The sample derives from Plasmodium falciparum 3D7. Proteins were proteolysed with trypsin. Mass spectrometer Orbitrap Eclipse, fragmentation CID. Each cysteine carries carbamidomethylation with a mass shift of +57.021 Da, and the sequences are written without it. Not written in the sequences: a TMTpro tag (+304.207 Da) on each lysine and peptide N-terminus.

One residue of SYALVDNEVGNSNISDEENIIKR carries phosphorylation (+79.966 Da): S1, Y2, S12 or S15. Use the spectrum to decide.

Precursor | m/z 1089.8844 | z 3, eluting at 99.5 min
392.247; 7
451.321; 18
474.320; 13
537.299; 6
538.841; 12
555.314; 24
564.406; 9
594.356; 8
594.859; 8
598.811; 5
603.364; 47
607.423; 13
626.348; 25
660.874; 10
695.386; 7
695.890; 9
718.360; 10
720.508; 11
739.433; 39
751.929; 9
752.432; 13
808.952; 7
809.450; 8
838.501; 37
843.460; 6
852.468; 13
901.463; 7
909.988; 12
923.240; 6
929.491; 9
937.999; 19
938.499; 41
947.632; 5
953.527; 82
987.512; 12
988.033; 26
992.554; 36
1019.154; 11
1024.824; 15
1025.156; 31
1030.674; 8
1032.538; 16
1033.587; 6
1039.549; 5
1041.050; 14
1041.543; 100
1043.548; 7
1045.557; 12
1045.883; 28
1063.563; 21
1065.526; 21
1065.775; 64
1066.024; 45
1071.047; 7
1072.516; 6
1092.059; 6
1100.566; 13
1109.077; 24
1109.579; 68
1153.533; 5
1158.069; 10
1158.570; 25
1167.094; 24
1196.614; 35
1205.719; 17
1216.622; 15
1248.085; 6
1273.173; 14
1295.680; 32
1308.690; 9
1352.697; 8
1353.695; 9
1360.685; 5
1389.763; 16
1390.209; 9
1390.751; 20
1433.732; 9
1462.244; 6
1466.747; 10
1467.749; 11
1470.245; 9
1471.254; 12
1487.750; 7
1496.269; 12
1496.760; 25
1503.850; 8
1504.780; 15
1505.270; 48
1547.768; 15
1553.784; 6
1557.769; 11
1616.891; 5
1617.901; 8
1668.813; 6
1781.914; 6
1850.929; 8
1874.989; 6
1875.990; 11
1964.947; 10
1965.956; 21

With the modification at S15, the peptide reads SYALVDNEVGNSNIS(ph)DEENIIKR. For y9 at 1487.750 and b12 at 1553.784, S15 gives a match and placement on S12 gives none. b4 at 739.433, b5 at 838.501 and b6 at 953.527 can be matched with the modification on S15, but not with it on Y2. S15 fits b4 at 739.433, b5 at 838.501 and b6 at 953.527; the alternative, S1, fails to.

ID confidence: 99%
Matched peaks:
607.42: y2
720.51: y3
947.63: y5
474.32: y5 2+
538.84: y6 2+
1205.72: y7
603.36: y7 2+
660.87: y8 2+
1487.75: y9
901.46: y12 2+
1158.07: y17 2+
392.25: b1
555.31: b2
626.35: b3
739.43: b4
838.50: b5
953.53: b6
1196.61: b8
1295.68: b9
1352.70: b10
1466.75: b11
1553.78: b12
594.36: y7-H2O 2+
1389.76: y9-H3PO4
695.39: y9-H3PO4 2+
751.93: y10-H3PO4 2+
1616.89: y11-H3PO4
808.95: y11-H3PO4 2+
852.47: y12-H3PO4 2+
1874.99: y14-H3PO4
938.00: y14-H3PO4 2+
1109.08: y17-H3PO4 2+
537.30: b2-H2O
1964.95: b16-H3PO4
594.86: y7-H2O 2+ iso1
695.89: y9-H3PO4 2+ iso1
752.43: y10-H3PO4 2+ iso1
809.45: y11-H3PO4 2+ iso1
938.50: y14-H3PO4 2+ iso1
1158.57: y17 2+ iso1
1353.70: b10 iso1
1467.75: b11 iso1
1617.90: y11-H3PO4 iso1
1875.99: y14-H3PO4 iso1
1965.96: b16-H3PO4 iso1